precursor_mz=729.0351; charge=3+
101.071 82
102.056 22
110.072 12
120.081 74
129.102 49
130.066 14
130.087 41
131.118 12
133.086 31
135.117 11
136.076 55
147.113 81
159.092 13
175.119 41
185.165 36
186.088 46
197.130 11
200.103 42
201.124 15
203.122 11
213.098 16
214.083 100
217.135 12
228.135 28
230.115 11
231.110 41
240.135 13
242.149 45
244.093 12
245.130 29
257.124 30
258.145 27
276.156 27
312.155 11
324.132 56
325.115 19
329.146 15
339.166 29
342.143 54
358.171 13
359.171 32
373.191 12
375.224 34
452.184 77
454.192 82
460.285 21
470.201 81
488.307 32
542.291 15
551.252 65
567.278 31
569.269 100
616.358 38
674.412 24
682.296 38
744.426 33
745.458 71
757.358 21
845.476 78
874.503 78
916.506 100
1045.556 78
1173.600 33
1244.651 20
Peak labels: 147.113 (y1) | 276.156 (y2) | 375.224 (y3) | 488.307 (y4) | 744.426 (y6) | 845.476 (y7) | 916.506 (y8) | 1045.556 (y9) | 1244.651 (y11) | 214.083 (b2) | 342.143 (b3) | 470.201 (b4) | 569.269 (b5) | 129.102 (y1-H2O) | 130.087 (y1-NH3) | 258.145 (y2-H2O) | 324.132 (b3-H2O) | 325.115 (b3-NH3) | 682.296 (b6-H2O) | 186.088 (a2) | 200.103 (int(AQ)) | 228.135 (int(QV)) | 230.115 (int(TQ)) | 242.149 (int(LQ)) | 257.124 (int(QQ)) | 329.146 (int(AQE)) | 358.171 (int(TQQ)) | 373.191 (int(MLQ)) | 101.071 (imm. Q) | 102.056 (imm. E)
Top candidate: [Formyl]-NAQQVMLQAQEATQQLVEK - 85% / other - 15%
Elemental formula: C91H153N27O33S
Calculated monoisotopic mass: 2184.0845 Da
Precursor mass error: -0.5 ppm
Matched intensity: 56%
Bonds covered: 13 of 18
Species: Trypanosoma brucei

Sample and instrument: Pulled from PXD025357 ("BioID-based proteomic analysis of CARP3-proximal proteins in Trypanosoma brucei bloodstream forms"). Derived from Trypanosoma brucei. The sample: material: cells; time: bloodstream form. Cleaved with trypsin. The instrument used was Q Exactive. Fragment m/z values are singly charged equivalents where a charge could be assigned, and as recorded otherwise.